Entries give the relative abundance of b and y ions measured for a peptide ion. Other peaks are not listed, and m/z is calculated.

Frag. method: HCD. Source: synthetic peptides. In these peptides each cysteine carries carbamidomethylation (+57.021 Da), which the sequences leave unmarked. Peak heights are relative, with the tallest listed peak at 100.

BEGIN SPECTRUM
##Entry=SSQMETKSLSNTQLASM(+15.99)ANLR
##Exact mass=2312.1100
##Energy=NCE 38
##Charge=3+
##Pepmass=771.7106
m/z	Rel. Int.	annotation
778.388	100.0	y7
707.350	72.5	y6
891.472	52.3	y8
175.119	47.5	y1
473.283	38.5	y4
303.130	37.4	b3
620.318	20.5	y5
992.472	18.4	b9
288.203	17.0	y2
434.170	16.3	b4
879.388	16.3	b8
1019.530	14.1	y9
563.213	14.1	b5
175.071	14.0	b2
402.246	8.9	y3
647.801	7.2	b12(2+)
354.179	6.4	y6(2+)
792.356	6.0	b7
END SPECTRUM

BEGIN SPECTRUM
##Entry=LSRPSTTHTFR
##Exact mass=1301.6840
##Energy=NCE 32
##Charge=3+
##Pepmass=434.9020
m/z	Rel. Int.	annotation
423.235	100.0	y3
560.294	49.9	y4
595.307	44.3	y10(2+)
280.651	34.7	y4(2+)
743.405	25.5	b7
175.119	23.0	y1
322.187	19.5	y2
642.357	18.7	b6
357.224	14.7	b3
473.741	11.2	y8(2+)
661.342	11.0	y5
541.309	10.1	b5
946.474	8.6	y8
331.174	5.8	y5(2+)
551.791	4.6	y9(2+)
849.421	3.7	y7
564.793	3.5	b10(2+)
440.735	3.4	b8(2+)
762.389	3.2	y6
491.259	3.0	b9(2+)
201.123	2.3	b2
321.682	2.0	b6(2+)
381.698	1.3	y6(2+)
271.158	1.1	b5(2+)
880.464	0.9	b8
454.277	0.7	b4
END SPECTRUM

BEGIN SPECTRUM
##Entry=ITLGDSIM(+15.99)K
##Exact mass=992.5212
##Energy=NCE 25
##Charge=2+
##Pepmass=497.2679
m/z	Rel. Int.	annotation
779.397	100.0	y7
215.139	48.3	b2
666.313	46.3	y6
880.444	40.7	y8
390.202	15.6	y7(2+)
440.726	6.3	y8(2+)
494.264	6.0	y4
609.291	5.7	y5
294.148	4.3	y2
147.113	2.0	y1
385.245	1.0	b4
407.232	0.9	y3
587.304	0.4	b6
500.271	0.4	b5
847.423	0.4	b8
END SPECTRUM

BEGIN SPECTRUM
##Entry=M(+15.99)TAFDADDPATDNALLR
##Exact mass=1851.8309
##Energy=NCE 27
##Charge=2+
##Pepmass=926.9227
m/z	Rel. Int.	annotation
970.532	100.0	y9
249.090	43.9	b2
1386.650	38.0	y13
1200.585	32.4	y11
1085.559	29.9	y10
1533.718	27.9	y14
1271.623	23.4	y12
320.127	22.6	b3
883.314	12.1	b8
802.442	10.8	y7
586.367	10.1	y5
1604.755	8.9	y15
802.881	8.6	y15(2+)
END SPECTRUM

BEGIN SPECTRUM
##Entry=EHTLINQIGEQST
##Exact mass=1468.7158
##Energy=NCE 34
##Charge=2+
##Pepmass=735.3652
m/z	Rel. Int.	annotation
267.109	100.0	b2
368.156	90.7	b3
836.426	80.4	b7
481.241	78.8	b4
594.325	71.6	b5
207.098	54.5	y2
120.066	48.9	y1
708.367	35.6	b6
949.510	31.5	b8
335.156	24.5	y3
418.717	23.0	b7(2+)
354.687	16.1	b6(2+)
1135.574	15.7	b10
1006.532	13.0	b9
634.304	6.3	y6
989.490	6.2	y9
475.259	5.2	b8(2+)
1263.633	4.6	b11
503.769	4.5	b9(2+)
521.220	3.4	y5
876.406	1.7	y8
568.291	1.4	b10(2+)
762.363	1.3	y7
675.836	0.8	b12(2+)
END SPECTRUM

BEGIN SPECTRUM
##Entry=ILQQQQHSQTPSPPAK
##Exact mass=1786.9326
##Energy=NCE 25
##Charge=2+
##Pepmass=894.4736
m/z	Rel. Int.	annotation
412.255	100.0	y4
596.340	63.9	y6
781.390	63.2	y14(2+)
1192.607	53.9	b10
1049.537	46.0	y10
1376.692	43.9	b12
717.360	40.8	y13(2+)
912.479	39.2	y9
697.388	37.5	y7
1177.596	32.5	y11
876.469	31.1	b7
837.932	28.0	y15(2+)
1091.559	23.4	b9
963.501	12.5	b8
1433.713	12.2	y13
1305.655	12.1	y12
611.351	11.4	b5
739.410	9.4	b6
END SPECTRUM

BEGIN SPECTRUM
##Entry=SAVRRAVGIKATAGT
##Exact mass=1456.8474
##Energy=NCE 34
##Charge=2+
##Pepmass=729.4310
m/z	Rel. Int.	annotation
519.830	100.0	b10(2+)
669.902	86.1	b14(2+)
641.384	65.4	b6
641.391	65.4	b13(2+)
910.558	58.6	b9
605.873	38.8	b12(2+)
555.349	36.6	b11(2+)
548.304	26.6	y6
414.246	19.0	b4
661.388	17.4	y7
159.076	16.9	b2
718.409	13.1	y8
650.396	13.1	y13(2+)
570.347	10.5	b5
1044.616	10.3	y11
420.209	8.8	y5
888.515	8.5	y10
399.241	7.8	b8(2+)
177.087	6.6	y2
120.066	5.0	y1
END SPECTRUM

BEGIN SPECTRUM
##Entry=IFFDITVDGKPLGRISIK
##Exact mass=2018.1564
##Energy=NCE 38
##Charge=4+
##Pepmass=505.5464
m/z	Rel. Int.	annotation
883.572	100.0	y8
147.113	44.7	y1
261.160	44.4	b2
260.197	27.3	y2
692.420	24.9	y13(2+)
592.362	18.2	y11(2+)
641.896	17.2	y12(2+)
806.475	15.0	y15(2+)
408.228	14.5	b3
1183.716	12.0	y11
442.290	11.9	y8(2+)
534.848	10.5	y10(2+)
673.436	10.4	y6
748.962	10.0	y14(2+)
1068.689	8.0	y10
END SPECTRUM

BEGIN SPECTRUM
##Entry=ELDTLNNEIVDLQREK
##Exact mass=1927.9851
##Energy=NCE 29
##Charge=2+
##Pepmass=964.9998
m/z	Rel. Int.	annotation
1357.707	100.0	y11
786.423	86.4	y13(2+)
788.426	83.7	y6
887.495	78.3	y7
673.399	76.4	y5
1000.579	62.3	y8
843.936	55.9	y14(2+)
1243.664	47.2	y10
1129.621	39.4	y9
459.209	32.4	b4
560.315	28.4	y4
679.357	28.3	y11(2+)
735.899	22.2	y12(2+)
1470.791	22.0	y12
432.257	18.1	y3
929.421	17.9	b8
572.293	17.6	b5
900.479	14.7	y15(2+)
1042.505	11.1	b9
800.378	10.4	b7
243.134	9.6	b2
358.161	8.3	b3
1686.866	7.5	y14
686.336	7.4	b6
1256.600	6.9	b11
1571.839	3.9	y13
276.155	3.8	y2
147.113	2.3	y1
END SPECTRUM

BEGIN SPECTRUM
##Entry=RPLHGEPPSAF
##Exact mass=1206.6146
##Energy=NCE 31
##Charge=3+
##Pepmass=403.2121
m/z	Rel. Int.	annotation
394.214	100.0	b7(2+)
690.368	85.1	b6
166.086	79.0	y1
504.304	23.1	b4
345.688	22.9	b6(2+)
237.123	9.6	y2
281.166	8.4	b5(2+)
561.326	7.5	b5
367.245	7.2	b3
787.421	5.8	b7
252.656	5.0	b4(2+)
442.741	3.9	b8(2+)
486.257	2.5	b9(2+)
971.506	0.5	b9
END SPECTRUM